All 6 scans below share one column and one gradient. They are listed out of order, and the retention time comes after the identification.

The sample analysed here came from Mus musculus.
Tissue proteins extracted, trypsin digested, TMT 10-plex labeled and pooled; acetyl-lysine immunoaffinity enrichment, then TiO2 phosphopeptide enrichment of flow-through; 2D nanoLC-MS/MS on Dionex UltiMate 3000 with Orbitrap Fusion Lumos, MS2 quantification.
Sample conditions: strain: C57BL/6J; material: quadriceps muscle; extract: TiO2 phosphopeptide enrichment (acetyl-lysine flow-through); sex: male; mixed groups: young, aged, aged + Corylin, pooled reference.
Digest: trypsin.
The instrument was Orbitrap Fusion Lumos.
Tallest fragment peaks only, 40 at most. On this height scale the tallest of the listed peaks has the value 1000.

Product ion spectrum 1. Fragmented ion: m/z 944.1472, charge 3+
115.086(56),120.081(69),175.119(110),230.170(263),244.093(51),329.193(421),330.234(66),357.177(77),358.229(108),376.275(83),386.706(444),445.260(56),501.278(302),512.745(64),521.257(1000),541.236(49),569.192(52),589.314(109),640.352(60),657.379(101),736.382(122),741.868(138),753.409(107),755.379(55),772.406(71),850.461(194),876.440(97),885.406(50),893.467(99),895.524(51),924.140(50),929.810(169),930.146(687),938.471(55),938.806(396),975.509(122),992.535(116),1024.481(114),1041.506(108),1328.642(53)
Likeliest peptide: (tmt)-QSGSFR(cit)VLQDLVNDGPDDRPAGTR (confidence 0.90)
Peak annotations: imm. F at 120.081, y1 at 175.119, intact tag at 230.170, internal QD at 244.093, y6++ at 329.193, a1 at 330.234, internal LQD at 357.177, b1 at 358.229, y7++ at 386.706, b2 at 445.260, y5 at 501.278, y10-NH3++ at 512.745, y10++ at 521.257, b4 at 589.314, y6-NH3 at 640.352, y6 at 657.379, b5 at 736.382, y14++ at 741.868, y7-NH3 at 755.379, y7 at 772.406, b6-NH3 at 876.440, b6 at 893.467, p-NH3+++ at 938.471, b7-NH3 at 975.509, b7 at 992.535, y10-NH3 at 1024.481, y10 at 1041.506
Eluted at 68.4 min

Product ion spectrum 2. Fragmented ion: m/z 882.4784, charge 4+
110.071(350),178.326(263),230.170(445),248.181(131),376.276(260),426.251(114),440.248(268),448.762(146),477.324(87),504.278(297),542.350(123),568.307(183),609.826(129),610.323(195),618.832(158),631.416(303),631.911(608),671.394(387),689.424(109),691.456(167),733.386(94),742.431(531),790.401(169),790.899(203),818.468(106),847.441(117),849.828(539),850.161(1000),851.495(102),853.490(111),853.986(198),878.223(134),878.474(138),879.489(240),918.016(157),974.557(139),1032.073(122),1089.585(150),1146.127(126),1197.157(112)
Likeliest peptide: (tmt)-ALQEAHQQTLDDLQAEEDK(tmt)VN(deam)TLTK(tmt) (confidence 0.90)
Peak annotations: imm. H at 110.071, intact tag at 230.170, y1 at 376.276, b6++ at 440.248, y2 at 477.324, b7++ at 504.278, b3 at 542.350, b8++ at 568.307, b9-H2O++ at 609.826, b9-NH3++ at 610.323, b9++ at 618.832, y7++ at 631.911, b4 at 671.394, y8++ at 689.424, y4 at 691.456, b5 at 742.431, b12++ at 790.401, b12++ M+1 at 790.899, y10++ at 818.468, a6 at 851.495, y11++ at 853.986, p-NH3++++ at 878.223, p-NH3++++ M+1 at 878.474, b6 at 879.489, y12++ at 918.016, y13++ at 974.557, y14++ at 1032.073, y15++ at 1089.585, y16++ at 1146.127
Eluted at 56.8 min

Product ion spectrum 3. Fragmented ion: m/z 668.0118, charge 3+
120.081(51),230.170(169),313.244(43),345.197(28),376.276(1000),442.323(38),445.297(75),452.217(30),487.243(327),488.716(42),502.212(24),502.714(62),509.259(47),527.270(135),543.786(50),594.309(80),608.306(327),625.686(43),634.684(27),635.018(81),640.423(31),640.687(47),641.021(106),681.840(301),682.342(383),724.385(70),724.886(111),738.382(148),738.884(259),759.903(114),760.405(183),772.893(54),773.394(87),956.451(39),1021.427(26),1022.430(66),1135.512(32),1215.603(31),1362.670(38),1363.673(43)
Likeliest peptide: (tmt)-DVEREDIEFIC(triox)K(tmt) (confidence 0.90)
Peak annotations: imm. F at 120.081, intact tag at 230.170, b1 at 345.197, y1 at 376.276, b6++ at 487.243, y2-H2O at 509.259, y2 at 527.270, b7++ at 543.786, b8++ at 608.306, b9++ at 681.840, b9++ M+1 at 682.342, b10++ at 738.382, b10++ M+1 at 738.884, b6-NH3 at 956.451, b8 at 1215.603, b9 at 1362.670, b9 M+1 at 1363.673
Eluted at 55.7 min

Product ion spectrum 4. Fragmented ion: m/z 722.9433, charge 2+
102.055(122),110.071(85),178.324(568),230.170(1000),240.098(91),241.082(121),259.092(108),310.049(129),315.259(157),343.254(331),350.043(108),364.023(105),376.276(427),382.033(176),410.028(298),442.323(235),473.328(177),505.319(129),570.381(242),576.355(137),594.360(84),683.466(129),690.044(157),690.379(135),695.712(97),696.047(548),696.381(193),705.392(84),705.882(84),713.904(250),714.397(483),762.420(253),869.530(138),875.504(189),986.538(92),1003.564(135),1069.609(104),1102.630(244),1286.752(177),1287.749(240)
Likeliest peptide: (tmt)-LVQLGQ(deam)AEK(tmt) (confidence 0.99)
Peak annotations: imm. E at 102.055, intact tag at 230.170, a1 at 315.259, b1 at 343.254, y1 at 376.276, b2 at 442.323, y2 at 505.319, b3 at 570.381, y3 at 576.355, b4 at 683.466, y4 at 705.392, y5 at 762.420, b6 at 869.530, y6 at 875.504, y7-NH3 at 986.538, y7 at 1003.564, b8 at 1069.609, y8 at 1102.630
Eluted at 52.4 min

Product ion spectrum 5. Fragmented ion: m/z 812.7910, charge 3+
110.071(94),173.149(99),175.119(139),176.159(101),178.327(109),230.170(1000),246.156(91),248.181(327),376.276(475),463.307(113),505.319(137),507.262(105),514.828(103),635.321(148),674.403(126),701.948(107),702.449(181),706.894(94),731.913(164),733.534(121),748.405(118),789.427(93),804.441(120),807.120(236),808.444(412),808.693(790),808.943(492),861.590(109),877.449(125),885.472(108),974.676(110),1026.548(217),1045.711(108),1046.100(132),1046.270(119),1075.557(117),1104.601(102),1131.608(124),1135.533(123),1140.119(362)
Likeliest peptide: C(mmts)K(tmt)QLEEEQQALQK(tmt)K(tmt) (confidence 0.99)
Peak annotations: intact tag at 230.170, y1 at 376.276, b2 at 507.262, b3 at 635.321, y2 at 733.534, b4 at 748.405, p-NH3+++ at 807.120, y3 at 861.590, b5 at 877.449, y4 at 974.676, y5 at 1045.711, b7 at 1135.533
Eluted at 43.6 min

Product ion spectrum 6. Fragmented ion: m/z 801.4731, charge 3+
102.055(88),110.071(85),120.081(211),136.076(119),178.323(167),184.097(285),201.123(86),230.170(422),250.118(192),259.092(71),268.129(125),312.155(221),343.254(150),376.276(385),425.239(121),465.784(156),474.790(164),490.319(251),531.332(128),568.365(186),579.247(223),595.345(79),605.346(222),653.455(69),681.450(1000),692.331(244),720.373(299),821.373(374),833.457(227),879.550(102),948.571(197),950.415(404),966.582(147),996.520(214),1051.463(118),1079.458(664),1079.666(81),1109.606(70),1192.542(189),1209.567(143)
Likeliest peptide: (tmt)-LPAGLPTSLLTLYLDN(deam)NK(tmt) (confidence 0.90) / (tmt)-LPAGLPTSLLTLYLDNN(deam)K(tmt) (confidence 0.05)
The fragments leave the site open.
Peak annotations (top candidate): imm. Y at 136.076, internal SL at 201.123, intact tag at 230.170, b1 at 343.254, y1 at 376.276, y2 at 490.319, b4 at 568.365, y3 at 605.346, a5 at 653.455, b5 at 681.450, y4 at 720.373, y5 at 833.457, b7 at 879.550, b8-H2O at 948.571, b8 at 966.582, y6 at 996.520, b9 at 1079.666, y7 at 1109.606
Eluted at 84.6 min